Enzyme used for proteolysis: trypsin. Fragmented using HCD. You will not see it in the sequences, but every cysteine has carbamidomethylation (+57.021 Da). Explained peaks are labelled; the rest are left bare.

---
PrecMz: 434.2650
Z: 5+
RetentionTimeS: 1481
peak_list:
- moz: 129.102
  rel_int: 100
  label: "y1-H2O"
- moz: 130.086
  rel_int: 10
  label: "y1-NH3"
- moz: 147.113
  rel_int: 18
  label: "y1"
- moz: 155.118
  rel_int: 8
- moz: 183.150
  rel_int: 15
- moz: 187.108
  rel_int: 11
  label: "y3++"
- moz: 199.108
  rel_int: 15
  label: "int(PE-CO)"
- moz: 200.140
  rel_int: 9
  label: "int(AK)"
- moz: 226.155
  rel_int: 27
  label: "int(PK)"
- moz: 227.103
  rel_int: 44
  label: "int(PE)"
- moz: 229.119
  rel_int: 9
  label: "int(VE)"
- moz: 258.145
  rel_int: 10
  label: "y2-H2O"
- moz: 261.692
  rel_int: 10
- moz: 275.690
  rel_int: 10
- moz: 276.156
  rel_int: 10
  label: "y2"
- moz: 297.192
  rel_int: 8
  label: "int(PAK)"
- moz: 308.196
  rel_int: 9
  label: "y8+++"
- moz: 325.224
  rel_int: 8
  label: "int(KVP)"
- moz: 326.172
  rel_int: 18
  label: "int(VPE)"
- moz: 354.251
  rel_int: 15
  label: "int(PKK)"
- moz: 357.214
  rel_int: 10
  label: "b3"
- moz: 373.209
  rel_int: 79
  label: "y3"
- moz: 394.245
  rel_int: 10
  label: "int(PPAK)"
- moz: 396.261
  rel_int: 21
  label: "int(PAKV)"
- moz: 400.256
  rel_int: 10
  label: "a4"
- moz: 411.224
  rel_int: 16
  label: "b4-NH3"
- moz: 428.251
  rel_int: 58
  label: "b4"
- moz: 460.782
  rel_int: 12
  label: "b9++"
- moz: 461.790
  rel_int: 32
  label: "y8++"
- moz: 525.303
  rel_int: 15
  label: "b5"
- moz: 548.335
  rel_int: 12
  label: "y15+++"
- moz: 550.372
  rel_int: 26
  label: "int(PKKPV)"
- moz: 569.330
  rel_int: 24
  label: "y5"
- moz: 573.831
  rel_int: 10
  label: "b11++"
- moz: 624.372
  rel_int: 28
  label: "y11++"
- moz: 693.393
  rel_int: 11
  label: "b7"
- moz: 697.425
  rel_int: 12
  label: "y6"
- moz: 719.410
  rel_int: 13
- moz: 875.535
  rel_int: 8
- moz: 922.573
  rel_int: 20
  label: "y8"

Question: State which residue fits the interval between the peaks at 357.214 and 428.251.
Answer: Taking the difference yields 71.037, in agreement with alanine (A), residue mass 71.037.

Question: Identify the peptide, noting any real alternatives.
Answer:
1. KVEAPPAKVPEVPKKPVPEK (0.99)

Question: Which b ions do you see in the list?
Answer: b3, b4, b5, b7, b9 and b11.